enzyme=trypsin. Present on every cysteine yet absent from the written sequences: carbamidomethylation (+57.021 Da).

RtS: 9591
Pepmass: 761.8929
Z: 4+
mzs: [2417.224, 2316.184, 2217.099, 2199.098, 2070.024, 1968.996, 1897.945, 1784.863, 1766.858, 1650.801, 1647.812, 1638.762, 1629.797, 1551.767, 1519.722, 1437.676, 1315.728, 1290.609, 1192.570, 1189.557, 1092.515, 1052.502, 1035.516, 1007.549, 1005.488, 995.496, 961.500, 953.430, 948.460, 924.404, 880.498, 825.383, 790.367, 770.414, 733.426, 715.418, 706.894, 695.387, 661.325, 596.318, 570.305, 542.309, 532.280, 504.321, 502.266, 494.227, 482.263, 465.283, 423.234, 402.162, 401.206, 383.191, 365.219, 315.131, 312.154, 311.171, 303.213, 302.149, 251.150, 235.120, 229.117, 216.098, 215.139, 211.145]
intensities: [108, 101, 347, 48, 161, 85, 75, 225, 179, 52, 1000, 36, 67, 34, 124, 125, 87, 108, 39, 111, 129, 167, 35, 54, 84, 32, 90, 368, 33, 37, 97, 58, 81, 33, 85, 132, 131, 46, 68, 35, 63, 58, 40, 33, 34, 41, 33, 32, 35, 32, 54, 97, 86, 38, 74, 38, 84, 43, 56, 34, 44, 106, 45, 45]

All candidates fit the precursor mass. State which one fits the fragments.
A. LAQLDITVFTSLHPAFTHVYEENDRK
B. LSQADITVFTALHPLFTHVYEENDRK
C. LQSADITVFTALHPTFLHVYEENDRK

Chosen: B (LSQADITVFTALHPLFTHVYEENDRK).

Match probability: 0.99
Labelled peaks: int PL = 211.145 | int IT = 215.139 | int SQ = 216.098 | int DI = 229.117 | int HP = 235.120 | int LH = 251.150 | y(2)+ = 303.213 | b(3)-H2O+ = 311.171 | b(3)-NH3+ = 312.154 | int QAD = 315.131 | b(4)-NH3+ = 383.191 | int ADIT = 401.206 | int SQAD = 402.162 | int TALH = 423.234 | y(4)+ = 532.280 | int PLFTH = 596.318 | y(5)+ = 661.325 | int PLFTHV = 695.387 | y(6)+ = 790.367 | y(7)+ = 953.430 | y(17)++ = 1035.516 | y(8)+ = 1052.502 | y(9)+ = 1189.557 | y(10)+ = 1290.609 | y(11)+ = 1437.676 | y(13)-H2O+ = 1629.797 | y(13)+ = 1647.812 | y(14)-H2O+ = 1766.858 | y(14)+ = 1784.863 | y(15)+ = 1897.945 | y(16)+ = 1968.996 | y(17)+ = 2070.024 | y(18)-H2O+ = 2199.098 | y(18)+ = 2217.099 | y(19)+ = 2316.184 | y(20)+ = 2417.224